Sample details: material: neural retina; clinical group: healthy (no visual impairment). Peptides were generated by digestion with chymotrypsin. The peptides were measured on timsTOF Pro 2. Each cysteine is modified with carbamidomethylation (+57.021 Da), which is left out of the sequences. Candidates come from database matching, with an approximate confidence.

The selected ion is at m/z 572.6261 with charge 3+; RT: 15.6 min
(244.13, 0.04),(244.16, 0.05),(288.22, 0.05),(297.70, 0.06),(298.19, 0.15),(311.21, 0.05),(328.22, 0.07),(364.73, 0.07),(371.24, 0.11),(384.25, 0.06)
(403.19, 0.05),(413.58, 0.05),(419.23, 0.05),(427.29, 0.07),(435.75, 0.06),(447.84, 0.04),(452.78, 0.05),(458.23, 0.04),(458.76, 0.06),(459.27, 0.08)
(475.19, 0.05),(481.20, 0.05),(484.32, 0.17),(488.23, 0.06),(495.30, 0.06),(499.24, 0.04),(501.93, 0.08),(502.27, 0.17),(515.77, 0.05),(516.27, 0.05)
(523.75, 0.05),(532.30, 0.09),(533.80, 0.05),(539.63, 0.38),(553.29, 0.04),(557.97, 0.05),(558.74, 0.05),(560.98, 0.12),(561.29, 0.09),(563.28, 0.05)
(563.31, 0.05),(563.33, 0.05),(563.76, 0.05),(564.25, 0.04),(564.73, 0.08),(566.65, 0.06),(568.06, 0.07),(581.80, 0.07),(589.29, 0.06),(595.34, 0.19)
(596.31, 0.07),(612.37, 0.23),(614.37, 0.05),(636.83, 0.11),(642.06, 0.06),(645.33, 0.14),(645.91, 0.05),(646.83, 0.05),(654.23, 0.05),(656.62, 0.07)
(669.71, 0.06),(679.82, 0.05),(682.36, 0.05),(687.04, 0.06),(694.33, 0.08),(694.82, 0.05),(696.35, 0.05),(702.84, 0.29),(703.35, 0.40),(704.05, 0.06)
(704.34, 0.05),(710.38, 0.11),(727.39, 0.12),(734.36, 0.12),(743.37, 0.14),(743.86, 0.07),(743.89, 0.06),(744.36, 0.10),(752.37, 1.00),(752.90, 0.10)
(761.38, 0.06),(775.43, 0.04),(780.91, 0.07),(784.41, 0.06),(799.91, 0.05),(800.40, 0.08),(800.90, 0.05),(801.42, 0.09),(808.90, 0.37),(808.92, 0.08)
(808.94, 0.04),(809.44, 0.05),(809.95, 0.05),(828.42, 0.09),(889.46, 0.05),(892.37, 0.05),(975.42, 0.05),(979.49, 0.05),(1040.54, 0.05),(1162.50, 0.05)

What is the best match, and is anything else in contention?
VLVDKMDSTDQISKH
Reliability: 99%
Not ruled out: none in contention

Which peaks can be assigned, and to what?
y(5) 612.37
y(6) 727.39
y(7) 828.42
y(8)²⁺ 458.23
y(9)²⁺ 515.77
y(11)²⁺ 645.33
y(12)²⁺ 702.84
y(13)²⁺ 752.37
y(14)²⁺ 808.90
b(7) 801.42
b(14)²⁺ 780.91
y(5)-NH3 595.34
y(6)-NH3 710.38
y(12)-NH3²⁺ 694.33
y(13)-H2O²⁺ 743.37
y(13)-NH3²⁺ 743.86
y(14)-H2O²⁺ 799.91
y(14)-NH3²⁺ 800.40
b(7)-NH3 784.41
y(9)²⁺ iso1 516.27
y(12)-NH3²⁺ iso1 694.82
y(12)²⁺ iso1 703.35
y(13)-NH3²⁺ iso1 744.36
y(14)-NH3²⁺ iso1 800.90

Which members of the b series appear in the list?
b7 and b14.

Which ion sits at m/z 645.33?
m/z 645.33 corresponds to y(11)²⁺, i.e. the last 11 residues (KMDSTDQISKH), charge 2+.

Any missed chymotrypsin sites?
Total missed: 1 (after L2).

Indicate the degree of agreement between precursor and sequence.
Taking 572.6259 as the calculated m/z, the error equals +0.3 ppm.